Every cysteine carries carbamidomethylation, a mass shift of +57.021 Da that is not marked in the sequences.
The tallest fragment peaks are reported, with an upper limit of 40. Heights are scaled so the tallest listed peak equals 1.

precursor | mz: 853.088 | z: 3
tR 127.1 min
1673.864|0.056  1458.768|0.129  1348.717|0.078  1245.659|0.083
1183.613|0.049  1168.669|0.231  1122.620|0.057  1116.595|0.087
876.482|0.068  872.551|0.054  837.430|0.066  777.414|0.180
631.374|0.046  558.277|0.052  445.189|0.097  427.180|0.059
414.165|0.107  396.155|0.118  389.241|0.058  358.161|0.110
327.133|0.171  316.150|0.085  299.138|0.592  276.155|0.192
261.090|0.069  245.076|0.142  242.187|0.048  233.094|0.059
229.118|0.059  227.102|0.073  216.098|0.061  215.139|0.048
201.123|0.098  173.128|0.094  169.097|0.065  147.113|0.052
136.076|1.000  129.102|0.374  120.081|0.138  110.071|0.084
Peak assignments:
276.155: y2 +KE
389.241: y3 +L
631.374: y5 +EL
872.551: y7 +LK
1116.595: y9 +ED
1245.659: y10 +E
1458.768: y13 +GGV
1673.864: y15 +SQ
837.430: y15++
327.133: b2 +YY
414.165: b3 +S
396.155: b3-H2O
299.138: a2
173.128: int SL-CO
201.123: int SL
216.098: int SQ
229.118: int LD
242.187: int LK
245.076: int DE
316.150: int SLD
358.161: int LDE
136.076: Y immonium
Proposed peptides:
  YYSLDELSQGGVEEDLKELLKE	90%
Modifications: none
Monoisotopic mass: 2556.2483 Da
Share of listed intensity explained: 65%
Bonds covered: 10 of 21
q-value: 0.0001
Taxon: Mus musculus
Order not shown by the fragments: L4-L7, S8-Q9, G10-V12, E14-D15, L16-K17, E18-L19, K21-E22

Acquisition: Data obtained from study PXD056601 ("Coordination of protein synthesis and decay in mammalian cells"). Origin (species): Mus musculus. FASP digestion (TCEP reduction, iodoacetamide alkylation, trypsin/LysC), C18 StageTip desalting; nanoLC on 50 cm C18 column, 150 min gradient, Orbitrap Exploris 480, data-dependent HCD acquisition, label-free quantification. The protease here was trypsin. The peptide ions were fragmented by HCD; the mass spectrometer was Orbitrap Exploris 480.